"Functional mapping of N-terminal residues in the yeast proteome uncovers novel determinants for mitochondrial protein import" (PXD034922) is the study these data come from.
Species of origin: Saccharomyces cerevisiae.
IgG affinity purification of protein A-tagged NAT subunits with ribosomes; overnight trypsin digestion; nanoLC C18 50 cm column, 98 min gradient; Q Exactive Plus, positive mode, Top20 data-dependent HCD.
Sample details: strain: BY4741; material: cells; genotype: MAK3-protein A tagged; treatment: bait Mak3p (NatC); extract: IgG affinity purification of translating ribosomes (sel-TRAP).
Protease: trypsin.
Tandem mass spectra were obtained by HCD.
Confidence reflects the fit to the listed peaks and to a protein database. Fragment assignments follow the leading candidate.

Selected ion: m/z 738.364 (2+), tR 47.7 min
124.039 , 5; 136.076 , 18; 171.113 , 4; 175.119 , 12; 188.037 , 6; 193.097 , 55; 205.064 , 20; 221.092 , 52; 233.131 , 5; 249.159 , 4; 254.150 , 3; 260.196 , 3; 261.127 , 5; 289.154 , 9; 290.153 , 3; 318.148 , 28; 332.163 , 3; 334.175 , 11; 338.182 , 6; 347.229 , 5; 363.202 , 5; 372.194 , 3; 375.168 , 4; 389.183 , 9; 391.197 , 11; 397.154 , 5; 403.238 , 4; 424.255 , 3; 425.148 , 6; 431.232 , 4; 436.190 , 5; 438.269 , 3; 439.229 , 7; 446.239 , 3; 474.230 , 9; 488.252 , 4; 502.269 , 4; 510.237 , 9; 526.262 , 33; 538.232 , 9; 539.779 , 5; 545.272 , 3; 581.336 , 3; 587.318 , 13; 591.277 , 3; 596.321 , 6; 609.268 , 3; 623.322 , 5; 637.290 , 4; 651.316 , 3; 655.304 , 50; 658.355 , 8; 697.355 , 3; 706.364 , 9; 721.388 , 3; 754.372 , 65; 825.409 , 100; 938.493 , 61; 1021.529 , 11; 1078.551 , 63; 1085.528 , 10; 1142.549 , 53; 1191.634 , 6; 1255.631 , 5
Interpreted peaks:
ion	m/z
y1+	175.119
y2+	338.182
y3+	439.229
y4+	526.262
y5+	655.304
y6+	754.372
y7+	825.409
y8+	938.493
y9+	1085.528
y10+	1142.549
y11+	1255.631
b2+	221.092
b3+	334.175
b4+	391.197
b5+	538.232
b6+	651.316
y5-H2O+	637.290
y9-CH4SO+	1021.529
y10-CH4SO+	1078.551
y11-CH4SO+	1191.634
b6-CH4SO+	587.318
b7-CH4SO+	658.355
a2+	193.097
a4+	363.202
a5+	510.237
a6+	623.322
precursor-CH4SO++	706.364
int IG	171.113
int GM(ox)	205.064
int M(ox)L-CO	233.131
int M(ox)L	261.127
int IGM(ox)	318.148
int M(ox)LA	332.163
int GM(ox)LA	389.183
int IGM(ox)L	431.232
immonium Y	136.076
Proposed sequence: GYIGM(ox)LAVESTYR
Certainty: very strong, 99%
Modifications: oxidation on M5
Bond coverage: 11 of 12
Protein: N-alpha-acetyltransferase 30 (MAK3, Q03503)
Protein's organism: Saccharomyces cerevisiae
Measured neutral mass: 1474.713 Da